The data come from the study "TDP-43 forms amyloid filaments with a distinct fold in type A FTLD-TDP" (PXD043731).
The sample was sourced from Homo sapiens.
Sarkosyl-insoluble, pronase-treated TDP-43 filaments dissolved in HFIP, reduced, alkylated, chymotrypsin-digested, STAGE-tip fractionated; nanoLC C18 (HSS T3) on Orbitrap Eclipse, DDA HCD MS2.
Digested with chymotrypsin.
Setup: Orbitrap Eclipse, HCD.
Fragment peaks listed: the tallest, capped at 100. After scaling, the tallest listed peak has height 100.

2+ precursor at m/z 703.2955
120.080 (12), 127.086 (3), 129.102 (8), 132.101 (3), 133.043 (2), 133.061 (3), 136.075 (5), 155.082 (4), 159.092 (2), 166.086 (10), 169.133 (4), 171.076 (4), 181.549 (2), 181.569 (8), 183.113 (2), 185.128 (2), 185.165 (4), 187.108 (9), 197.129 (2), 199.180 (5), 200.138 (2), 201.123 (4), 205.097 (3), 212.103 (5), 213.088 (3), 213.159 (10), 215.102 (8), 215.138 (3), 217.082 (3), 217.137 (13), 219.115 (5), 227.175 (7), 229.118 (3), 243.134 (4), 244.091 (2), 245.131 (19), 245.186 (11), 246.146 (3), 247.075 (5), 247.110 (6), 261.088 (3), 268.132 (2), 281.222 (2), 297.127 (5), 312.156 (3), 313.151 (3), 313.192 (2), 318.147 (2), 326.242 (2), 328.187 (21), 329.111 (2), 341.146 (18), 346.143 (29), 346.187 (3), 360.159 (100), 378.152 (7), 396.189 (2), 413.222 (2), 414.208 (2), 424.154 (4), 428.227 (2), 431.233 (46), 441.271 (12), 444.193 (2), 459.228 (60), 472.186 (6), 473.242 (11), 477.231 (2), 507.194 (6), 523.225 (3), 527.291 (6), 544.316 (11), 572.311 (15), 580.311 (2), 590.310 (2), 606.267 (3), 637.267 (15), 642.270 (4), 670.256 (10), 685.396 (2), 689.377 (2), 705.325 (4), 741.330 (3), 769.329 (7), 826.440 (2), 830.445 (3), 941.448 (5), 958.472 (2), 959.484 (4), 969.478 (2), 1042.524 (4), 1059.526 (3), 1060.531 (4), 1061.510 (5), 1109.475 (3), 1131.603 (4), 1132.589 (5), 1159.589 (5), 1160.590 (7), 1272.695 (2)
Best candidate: M[Oxidation]VMEYVPGGEMF - likely; alternatively MVM[Oxidation]EYVPGGEMF - long shot
The doubt is over which residue is modified.
Observed mass: 1404.576 Da
Peak annotations, assuming the first: immonium F 120.08, immonium Y 136.08, y1 166.09, b2-CH4SO 183.11, a2 219.12, b2 247.11, y2 297.13, b3 378.15, b4 507.19, y6 637.27, b5 670.26, b6-CH4SO 705.33, a6 741.33, b6 769.33, b10 1109.48